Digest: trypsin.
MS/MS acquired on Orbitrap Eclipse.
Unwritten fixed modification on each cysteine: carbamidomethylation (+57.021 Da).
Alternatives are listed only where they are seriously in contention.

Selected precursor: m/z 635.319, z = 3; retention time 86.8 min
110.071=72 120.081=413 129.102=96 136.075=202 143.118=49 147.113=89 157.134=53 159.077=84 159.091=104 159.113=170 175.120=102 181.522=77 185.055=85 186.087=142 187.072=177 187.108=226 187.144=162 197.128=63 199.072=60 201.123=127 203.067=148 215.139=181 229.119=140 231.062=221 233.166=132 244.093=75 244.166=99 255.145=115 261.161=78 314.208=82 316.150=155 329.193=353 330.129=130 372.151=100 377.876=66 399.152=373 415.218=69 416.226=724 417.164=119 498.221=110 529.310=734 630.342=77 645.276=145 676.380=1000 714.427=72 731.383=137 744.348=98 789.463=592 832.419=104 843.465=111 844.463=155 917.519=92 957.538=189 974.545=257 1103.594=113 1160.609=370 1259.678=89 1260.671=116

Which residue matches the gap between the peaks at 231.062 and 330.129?
Here the gap is 99.067, a match for valine (V) with its residue mass of 99.068.

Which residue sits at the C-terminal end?
Residue: arginine (R).

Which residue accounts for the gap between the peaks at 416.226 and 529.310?
Between the peaks lies a gap of 113.084, matching leucine or isoleucine (L/I), for which the residue mass is 113.084.

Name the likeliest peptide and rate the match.
DDVSVEVGEGQLFISGPR
Assignment confidence: high

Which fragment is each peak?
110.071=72[?] 120.081=413[imm(F)] 129.102=96[?] 136.075=202[?] 143.118=49[?] 147.113=89[?] 157.134=53[?] 159.077=84[GE-CO internal] 159.091=104[?] 159.113=170[VS-CO internal] 175.120=102[y1] 181.522=77[?] 185.055=85[?] 186.087=142[GQ internal] 187.072=177[GE internal] 187.108=226[VS internal] 187.144=162[?] 197.128=63[?] 199.072=60[?] 201.123=127[IS internal] 203.067=148[a2] 215.139=181[?] 229.119=140[VE internal] 231.062=221[b2] 233.166=132[LF-CO internal] 244.093=75[GEG internal] 244.166=99[?] 255.145=115[y2-NH3] 261.161=78[LF internal] 314.208=82[?] 316.150=155[SVE internal] 329.193=353[y3] 330.129=130[b3] 372.151=100[GEGQ internal] 377.876=66[?] 399.152=373[b4-H2O] 415.218=69[VSVE internal] 416.226=724[y4] 417.164=119[b4] 498.221=110[b5-H2O] 529.310=734[y5] 630.342=77[y12 2+] 645.276=145[b6] 676.380=1000[y6] 714.427=72[?] 731.383=137[?] 744.348=98[b7] 789.463=592[y7] 832.419=104[?] 843.465=111[?] 844.463=155[?] 917.519=92[y8] 957.538=189[?] 974.545=257[y9] 1103.594=113[y10] 1160.609=370[y11] 1259.678=89[y12] 1260.671=116[y12 13C]